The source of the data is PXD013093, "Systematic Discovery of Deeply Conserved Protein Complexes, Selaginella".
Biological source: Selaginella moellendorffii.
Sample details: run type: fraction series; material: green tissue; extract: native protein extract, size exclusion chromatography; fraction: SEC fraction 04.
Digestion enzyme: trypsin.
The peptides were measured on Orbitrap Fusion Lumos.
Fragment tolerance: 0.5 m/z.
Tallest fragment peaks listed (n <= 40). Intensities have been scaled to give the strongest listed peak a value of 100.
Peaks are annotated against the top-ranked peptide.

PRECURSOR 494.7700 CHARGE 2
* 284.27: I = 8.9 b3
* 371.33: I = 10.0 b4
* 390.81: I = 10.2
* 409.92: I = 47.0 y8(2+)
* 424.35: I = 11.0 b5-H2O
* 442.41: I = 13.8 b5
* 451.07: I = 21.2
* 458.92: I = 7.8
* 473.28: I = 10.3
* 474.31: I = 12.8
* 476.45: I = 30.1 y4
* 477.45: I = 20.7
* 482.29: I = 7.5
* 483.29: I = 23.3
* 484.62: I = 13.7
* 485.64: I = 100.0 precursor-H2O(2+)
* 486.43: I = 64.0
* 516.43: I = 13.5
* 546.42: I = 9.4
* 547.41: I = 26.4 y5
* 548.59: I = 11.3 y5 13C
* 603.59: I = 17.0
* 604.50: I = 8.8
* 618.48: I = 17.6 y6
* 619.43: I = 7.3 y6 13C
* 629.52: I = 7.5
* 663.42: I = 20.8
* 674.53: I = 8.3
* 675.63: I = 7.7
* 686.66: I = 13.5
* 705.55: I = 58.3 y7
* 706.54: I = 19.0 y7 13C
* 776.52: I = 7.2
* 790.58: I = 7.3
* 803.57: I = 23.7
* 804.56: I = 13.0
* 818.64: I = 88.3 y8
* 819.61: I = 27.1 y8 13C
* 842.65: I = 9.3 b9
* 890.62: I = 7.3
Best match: AVISAAEAEK
Certainty: very strong
Mods: none | Calculated mass: 987.5237 Da | Mass error: +1.8 ppm | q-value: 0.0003 | Precursor neutral mass: 987.525 Da | Residues the ladder does not order: A1-V2, E7-E9